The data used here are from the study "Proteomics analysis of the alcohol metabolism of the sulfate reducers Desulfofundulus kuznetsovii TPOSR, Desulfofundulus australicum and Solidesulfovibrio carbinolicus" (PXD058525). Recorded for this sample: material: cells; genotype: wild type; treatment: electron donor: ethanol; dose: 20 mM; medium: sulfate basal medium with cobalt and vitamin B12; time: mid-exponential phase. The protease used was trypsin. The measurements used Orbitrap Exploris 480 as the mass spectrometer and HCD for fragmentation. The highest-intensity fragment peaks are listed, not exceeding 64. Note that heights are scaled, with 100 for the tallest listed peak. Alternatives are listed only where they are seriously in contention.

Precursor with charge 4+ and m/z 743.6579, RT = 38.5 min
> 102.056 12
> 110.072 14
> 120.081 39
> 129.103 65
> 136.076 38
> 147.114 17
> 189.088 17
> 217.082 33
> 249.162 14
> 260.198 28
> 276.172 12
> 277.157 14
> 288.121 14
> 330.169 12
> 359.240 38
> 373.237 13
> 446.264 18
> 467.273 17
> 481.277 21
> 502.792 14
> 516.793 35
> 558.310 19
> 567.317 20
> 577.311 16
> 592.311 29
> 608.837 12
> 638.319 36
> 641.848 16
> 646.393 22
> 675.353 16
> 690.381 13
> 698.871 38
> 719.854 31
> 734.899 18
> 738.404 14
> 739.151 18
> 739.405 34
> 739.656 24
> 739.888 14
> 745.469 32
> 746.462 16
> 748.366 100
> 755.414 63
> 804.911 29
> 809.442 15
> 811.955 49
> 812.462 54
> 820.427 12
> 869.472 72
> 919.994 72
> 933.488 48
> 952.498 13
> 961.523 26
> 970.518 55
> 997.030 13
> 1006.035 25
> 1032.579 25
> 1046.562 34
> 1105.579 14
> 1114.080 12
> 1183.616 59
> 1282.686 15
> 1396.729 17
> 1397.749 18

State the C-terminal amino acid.
The residue is lysine (K).

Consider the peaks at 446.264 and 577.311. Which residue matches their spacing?
The gap is 131.047, which matches methionine (M), residue mass 131.040.

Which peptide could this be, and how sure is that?
#1 FKKEIVSEATTDLINVHINEIMGELK (0.99)

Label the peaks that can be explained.
y15++ = 869.47, y16++ = 919.99, y1-H2O = 129.10, y13++ = 755.41, y10 = 1183.62, y17++ = 970.52, y14++ isotope = 812.46, y14++ = 811.96, y8 = 933.49, imm(F) = 120.08, y12++ = 698.87, b9++ = 516.79, parent-NH3++++ = 739.41, y9 = 1046.56, int SE = 217.08, b6 = 745.47, y10++ = 592.31, y2 = 260.20, b8 = 961.52, y18++ = 1006.04, b9 = 1032.58, parent-NH3++++ isotope = 739.66, b5 = 646.39, b8++ = 481.28, b10++ = 567.32, b10-H2O++ = 558.31, y4 = 446.26, parent-H2O++++ = 739.15, y1 = 147.11, y12 = 1396.73, int SE-CO = 189.09, b12++ = 675.35, y5 = 577.31, y11++ = 641.85, y11 = 1282.69, b6+++ = 249.16, int SEA = 288.12, imm(H) = 110.07, y20-NH3++ = 1105.58, y6 = 690.38, y18-H2O++ = 997.03, b6++ = 373.24, int TDL = 330.17, b2 = 276.17, y20++ = 1114.08, b11-H2O++ = 608.84, imm(E) = 102.06

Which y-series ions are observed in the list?
y1, y2, y4, y5, y6, y8, y9, y10, y11, y12, y13, y14, y15, y16, y17, y18 and y20.

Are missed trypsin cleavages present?
The sequence shows 2: after K2 and K3.

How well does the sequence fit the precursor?
The calculated m/z comes out at 743.6507, for an error of +9.7 ppm.

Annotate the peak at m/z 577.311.
The signal at m/z 577.311 corresponds to y5, namely the last 5 residues (MGELK), charge 1+.